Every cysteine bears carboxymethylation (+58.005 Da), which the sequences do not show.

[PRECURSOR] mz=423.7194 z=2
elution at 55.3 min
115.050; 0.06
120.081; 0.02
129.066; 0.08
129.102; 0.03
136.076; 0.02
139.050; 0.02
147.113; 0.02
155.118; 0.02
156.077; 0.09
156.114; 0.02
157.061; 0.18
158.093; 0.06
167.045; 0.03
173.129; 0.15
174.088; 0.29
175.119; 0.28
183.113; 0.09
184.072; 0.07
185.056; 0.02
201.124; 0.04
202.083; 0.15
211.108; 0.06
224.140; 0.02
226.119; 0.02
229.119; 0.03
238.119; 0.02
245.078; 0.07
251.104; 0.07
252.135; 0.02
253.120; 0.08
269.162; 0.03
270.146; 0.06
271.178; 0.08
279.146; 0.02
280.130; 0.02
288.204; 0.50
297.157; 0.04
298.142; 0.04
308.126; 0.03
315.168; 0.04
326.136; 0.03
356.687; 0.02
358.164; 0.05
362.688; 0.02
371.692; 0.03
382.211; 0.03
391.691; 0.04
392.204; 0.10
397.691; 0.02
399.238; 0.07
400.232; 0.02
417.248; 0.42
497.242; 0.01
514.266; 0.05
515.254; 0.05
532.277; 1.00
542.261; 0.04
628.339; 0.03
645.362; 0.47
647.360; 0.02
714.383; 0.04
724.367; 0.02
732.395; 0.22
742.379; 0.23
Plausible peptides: {"NSLDELR": 0.99}
Formula: C34H59N11O14
Calculated mass: 845.4243 Da
Cleavages seen: 6 of 6
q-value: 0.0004
Protein: CD2-associated protein (CD2AP, Q9Y5K6)
Location: 581-587
Precursor neutral mass: 845.424 Da
Stretches of unproven order: none
Peaks accounted for: 158.09: y1-NH3 | 173.13: SL-CO internal | 174.09: a2 | 175.12: y1 | 183.11: SL-H2O internal | 184.07: b2-H2O | 185.06: b2-NH3 | 201.12: SL internal | 202.08: b2 | 229.12: LD internal | 245.08: DE internal | 271.18: y2-NH3 | 288.20: y2 | 297.16: b3-H2O | 298.14: b3-NH3 | 315.17: b3 | 358.16: LDE internal | 399.24: y3-H2O | 417.25: y3 | 514.27: y4-H2O | 515.25: y4-NH3 | 532.28: y4 | 628.34: y5-NH3 | 645.36: y5 | 714.38: y6-H2O | 732.40: y6

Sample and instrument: The material is from Homo sapiens. BioID proximity labelling in immortalized human podocytes with BirA-tagged RhoA, Rac1 and Cdc42 baits. Baits cover wild-type, nucleotide-free and constitutively active forms to map interactors of each nucleotide state. Recorded for this sample: material: immortalized podocytes, streptavidin pulldown; treatment: BioID bait Cdc42; genotype: wild type. Protease: trypsin. The instrument used was Orbitrap Fusion.